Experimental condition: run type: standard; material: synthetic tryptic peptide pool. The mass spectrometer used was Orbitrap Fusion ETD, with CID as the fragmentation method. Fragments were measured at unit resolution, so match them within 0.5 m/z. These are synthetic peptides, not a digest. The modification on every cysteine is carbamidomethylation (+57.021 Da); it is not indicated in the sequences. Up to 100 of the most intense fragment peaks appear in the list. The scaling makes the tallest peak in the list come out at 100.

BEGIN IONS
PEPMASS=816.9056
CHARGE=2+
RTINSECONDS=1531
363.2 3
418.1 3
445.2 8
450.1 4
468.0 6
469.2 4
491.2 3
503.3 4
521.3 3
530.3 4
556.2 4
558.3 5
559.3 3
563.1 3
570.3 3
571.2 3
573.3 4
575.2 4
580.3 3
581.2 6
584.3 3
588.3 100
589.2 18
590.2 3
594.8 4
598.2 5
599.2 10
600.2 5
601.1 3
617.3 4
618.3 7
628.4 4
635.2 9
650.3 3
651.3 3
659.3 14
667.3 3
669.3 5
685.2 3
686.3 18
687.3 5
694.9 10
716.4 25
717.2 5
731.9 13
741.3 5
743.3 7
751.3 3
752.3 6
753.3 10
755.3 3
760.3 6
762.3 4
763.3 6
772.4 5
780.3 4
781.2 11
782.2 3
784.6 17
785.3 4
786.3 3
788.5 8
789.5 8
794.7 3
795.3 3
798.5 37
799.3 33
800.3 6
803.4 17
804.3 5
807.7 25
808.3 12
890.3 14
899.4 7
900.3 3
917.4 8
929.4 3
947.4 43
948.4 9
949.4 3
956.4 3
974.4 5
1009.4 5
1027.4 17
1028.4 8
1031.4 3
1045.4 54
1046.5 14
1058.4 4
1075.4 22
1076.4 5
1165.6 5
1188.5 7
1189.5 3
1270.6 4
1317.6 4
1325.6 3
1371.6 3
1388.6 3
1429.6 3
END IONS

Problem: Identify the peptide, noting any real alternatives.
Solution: {"IMAELQGSSGAPQTSR": "99%"}

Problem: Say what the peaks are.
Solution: y5 588.3, b11 1045.4, y10 947.4, precursor-H2O++ 807.7, y7 716.4, y11 1075.4, b6 686.3, y5 isotope 589.2, b11-H2O 1027.4, y8 803.4, b11 isotope 1046.5, y9 890.3, y6 659.3, y14++ 694.9, y10 isotope 948.4, b9 917.4, b4 445.2, y12 1188.5, b9-H2O 899.4, b7 743.3, b5 558.3, b10 974.4, y11 isotope 1076.4, b6-NH3 669.3, y8 isotope 804.3, b6 isotope 687.3, y7 isotope 717.2, y8-H2O 785.3, b13 1270.6, y13 1317.6, a5 530.3, y11-NH3 1058.4, y10-H2O 929.4, y14 1388.6, y3 363.2, y5-NH3 571.2, y5-H2O 570.3, b10-H2O 956.4, y4 491.2, y12 isotope 1189.5